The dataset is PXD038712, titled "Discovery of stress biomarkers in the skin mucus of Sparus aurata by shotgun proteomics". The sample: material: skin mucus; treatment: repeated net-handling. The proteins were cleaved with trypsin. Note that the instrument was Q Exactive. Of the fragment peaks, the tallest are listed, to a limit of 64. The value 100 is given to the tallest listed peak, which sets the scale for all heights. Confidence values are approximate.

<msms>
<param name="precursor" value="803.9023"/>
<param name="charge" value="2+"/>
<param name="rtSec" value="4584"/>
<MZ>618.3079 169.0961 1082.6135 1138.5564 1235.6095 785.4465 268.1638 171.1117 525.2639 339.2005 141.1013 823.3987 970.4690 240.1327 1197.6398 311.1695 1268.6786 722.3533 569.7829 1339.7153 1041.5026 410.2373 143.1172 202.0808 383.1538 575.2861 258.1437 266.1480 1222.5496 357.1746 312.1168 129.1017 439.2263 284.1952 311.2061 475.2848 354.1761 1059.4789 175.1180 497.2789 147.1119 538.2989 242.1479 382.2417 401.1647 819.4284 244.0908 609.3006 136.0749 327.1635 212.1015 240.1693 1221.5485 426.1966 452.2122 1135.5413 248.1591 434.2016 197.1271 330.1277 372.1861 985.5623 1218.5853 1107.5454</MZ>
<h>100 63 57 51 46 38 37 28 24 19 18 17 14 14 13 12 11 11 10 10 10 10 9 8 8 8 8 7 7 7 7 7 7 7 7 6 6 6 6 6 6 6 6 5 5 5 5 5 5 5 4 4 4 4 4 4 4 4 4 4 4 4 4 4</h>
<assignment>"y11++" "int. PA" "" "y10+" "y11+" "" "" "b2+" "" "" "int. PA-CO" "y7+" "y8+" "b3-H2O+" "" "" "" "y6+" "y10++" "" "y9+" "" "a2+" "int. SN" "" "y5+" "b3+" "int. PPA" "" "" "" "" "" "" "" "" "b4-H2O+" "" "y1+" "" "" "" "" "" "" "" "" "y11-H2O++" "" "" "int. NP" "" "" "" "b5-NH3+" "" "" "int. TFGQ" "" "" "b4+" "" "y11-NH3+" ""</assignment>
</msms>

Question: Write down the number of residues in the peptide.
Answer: Peptide length = 15 residues.

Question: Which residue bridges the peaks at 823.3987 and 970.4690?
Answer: Gap: 147.0703 | Match: phenylalanine (F) | Residue mass: 147.0684

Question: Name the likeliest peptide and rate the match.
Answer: VASNPPAFTFGQTNR - near certain

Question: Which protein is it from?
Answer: Eukaryotic translation elongation factor 1 gamma (EEF1G, A0A671VRW6), residues 43 to 57.

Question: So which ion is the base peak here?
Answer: The ion y11++ gives the peak at m/z 618.3079; it corresponds to the last 11 residues (PPAFTFGQTNR), charge 2+.